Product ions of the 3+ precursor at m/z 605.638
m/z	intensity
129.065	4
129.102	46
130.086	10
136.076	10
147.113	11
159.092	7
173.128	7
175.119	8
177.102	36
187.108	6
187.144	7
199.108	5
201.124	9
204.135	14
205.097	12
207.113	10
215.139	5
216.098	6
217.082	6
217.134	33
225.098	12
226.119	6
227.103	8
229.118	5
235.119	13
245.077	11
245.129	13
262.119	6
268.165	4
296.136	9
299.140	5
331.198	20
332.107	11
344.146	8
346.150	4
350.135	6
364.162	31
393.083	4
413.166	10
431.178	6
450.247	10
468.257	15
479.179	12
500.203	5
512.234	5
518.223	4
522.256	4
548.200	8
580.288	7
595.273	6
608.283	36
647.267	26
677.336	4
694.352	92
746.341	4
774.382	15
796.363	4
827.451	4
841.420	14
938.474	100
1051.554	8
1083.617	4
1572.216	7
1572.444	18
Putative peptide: FSDEVSVIPFPEHPSK
Probability: 99%
Close rivals: n/a
Mods: none
Calculated monoisotopic mass: 1813.8887 Da
Share of listed intensity explained: 70%
Stretches of unproven order: F1-D3, V5-V7, P11-E12, P14-S15
Ions assigned:
129.065	4	unknown
129.102	46	y1-18
130.086	10	y1-17
136.076	10	unknown
147.113	11	y1
159.092	7	unknown
173.128	7	unknown
175.119	8	unknown
177.102	36	unknown
187.108	6	internal-VS
187.144	7	unknown
199.108	5	internal-PE-28
201.124	9	internal-EV-28
204.135	14	unknown
205.097	12	unknown
207.113	10	a2
215.139	5	unknown
216.098	6	unknown
217.082	6	internal-DE-28
217.134	33	internal-PF-28
225.098	12	unknown
226.119	6	y4-17(2+)
227.103	8	internal-PE
229.118	5	internal-EV
235.119	13	internal-HP
245.077	11	internal-DE
245.129	13	internal-PF
262.119	6	unknown
268.165	4	unknown
296.136	9	unknown
299.140	5	unknown
331.198	20	y3
332.107	11	internal-SDE
344.146	8	internal-DEV
346.150	4	internal-PEH-18
350.135	6	b3
364.162	31	internal-PEH
393.083	4	unknown
413.166	10	unknown
431.178	6	internal-SDEV
450.247	10	y4-18
468.257	15	y4
479.179	12	b4
500.203	5	unknown
512.234	5	unknown
518.223	4	unknown
522.256	4	unknown
548.200	8	unknown
580.288	7	unknown
595.273	6	unknown
608.283	36	internal-PFPEH
647.267	26	b6-18
677.336	4	unknown
694.352	92	y6
746.341	4	b7-18
774.382	15	unknown
796.363	4	unknown
827.451	4	unknown
841.420	14	y7
938.474	100	y8
1051.554	8	y9
1083.617	4	unknown
1572.216	7	unknown
1572.444	18	unknown

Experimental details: Sample species: Schistosoma mansoni. Sample details: material: esophageal fragment; time: adult, 45 days after mouse infection. The protease used was trypsin.